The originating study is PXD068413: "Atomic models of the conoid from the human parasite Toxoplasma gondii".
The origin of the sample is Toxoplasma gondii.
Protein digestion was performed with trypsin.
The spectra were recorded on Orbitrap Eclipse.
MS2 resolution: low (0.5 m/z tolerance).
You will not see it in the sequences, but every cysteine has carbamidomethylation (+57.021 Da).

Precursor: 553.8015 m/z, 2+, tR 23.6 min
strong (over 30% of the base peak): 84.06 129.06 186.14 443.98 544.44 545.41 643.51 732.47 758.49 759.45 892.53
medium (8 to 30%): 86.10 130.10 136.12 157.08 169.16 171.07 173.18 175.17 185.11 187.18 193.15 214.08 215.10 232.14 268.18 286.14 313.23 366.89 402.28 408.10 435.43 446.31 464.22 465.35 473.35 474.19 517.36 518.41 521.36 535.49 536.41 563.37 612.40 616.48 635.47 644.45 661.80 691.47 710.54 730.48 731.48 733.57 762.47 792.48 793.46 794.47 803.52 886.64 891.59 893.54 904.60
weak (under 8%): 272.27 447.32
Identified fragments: 175.17 y1 +R, 232.14 y2 +G, 402.28 y4 +AV, 473.35 y5 +A, 544.44 y6 +A, 272.27 y6++, 643.51 y7 +V, 758.49 y8 +D, 886.64 y9 +K, 443.98 y9++, 464.22 b4, 563.37 b5 +V, 313.23 y3-H2O, 446.31 b4-H2O, 193.15 a2, 904.60 a10, 136.12 Y immonium, 465.35 b4 iso1, 644.45 y7 iso1, 759.45 y8 iso1
Putative peptide: GYKDVAAAVGR, probability 99%
Molecular formula: C48H79N15O15; Monoisotopic mass: 1105.5880 Da; Precursor error: +0.4 ppm; Bond coverage: 8 of 10; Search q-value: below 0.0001; Protein match: Dihydroorotate dehydrogenase (quinone), mitochondrial (TGME49_210790, A0A125YJK1); Residues: 566-576; Neutral mass: 1105.588 Da; Order not fixed by the main ion series: G1-Y2, A8-V9